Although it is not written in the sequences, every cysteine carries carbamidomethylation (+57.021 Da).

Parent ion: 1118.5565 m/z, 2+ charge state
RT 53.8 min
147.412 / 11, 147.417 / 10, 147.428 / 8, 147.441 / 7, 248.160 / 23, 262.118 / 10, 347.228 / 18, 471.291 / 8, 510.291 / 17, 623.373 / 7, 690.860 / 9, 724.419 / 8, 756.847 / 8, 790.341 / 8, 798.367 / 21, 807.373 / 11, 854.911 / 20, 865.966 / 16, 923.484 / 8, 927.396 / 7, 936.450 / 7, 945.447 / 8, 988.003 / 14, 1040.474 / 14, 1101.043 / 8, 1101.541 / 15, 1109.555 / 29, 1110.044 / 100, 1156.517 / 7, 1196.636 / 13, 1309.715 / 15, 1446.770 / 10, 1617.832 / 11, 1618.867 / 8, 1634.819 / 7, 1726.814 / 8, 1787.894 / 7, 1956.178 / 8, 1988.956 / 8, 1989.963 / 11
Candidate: NFEDLGNHLTELETIYVTK
Chance of being right: 99%
PTMs: none
Molecular formula: C100H154N24O34
Calculated monoisotopic mass: 2235.1059 Da
Share of listed intensity explained: 79%
Bond coverage: 12 of 18
Precursor neutral mass: 2235.098 Da
Assigned peaks:
- parent-NH3 2+, 1110.044
- parent-H2O 2+, 1109.555
- y2, 248.160
- b14-H2O 2+, 798.367
- b15-H2O 2+, 854.911
- y3, 347.228
- y4, 510.291
- y15 2+, 865.966
- y11, 1309.715
- y17 2+, 988.003
- b9, 1040.474
- y10, 1196.636
- y14, 1617.832
- b17 13C, 1989.963
- b14 2+, 807.373
- b2, 262.118
- y12, 1446.770
- y16 2+, 923.484
- b15, 1726.814
- b16 2+, 945.447
- b17, 1988.956
- y6, 724.419
- b7, 790.341
- b13 2+, 756.847
- b16-H2O 2+, 936.450
- y5, 623.373
- b8, 927.396

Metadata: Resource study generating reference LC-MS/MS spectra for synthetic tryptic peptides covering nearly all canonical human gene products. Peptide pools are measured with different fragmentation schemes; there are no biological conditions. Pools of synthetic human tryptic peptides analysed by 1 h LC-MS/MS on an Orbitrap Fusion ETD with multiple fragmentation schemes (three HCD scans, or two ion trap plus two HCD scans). Fragment ions were generated by HCD. The sample consists of synthetic peptides.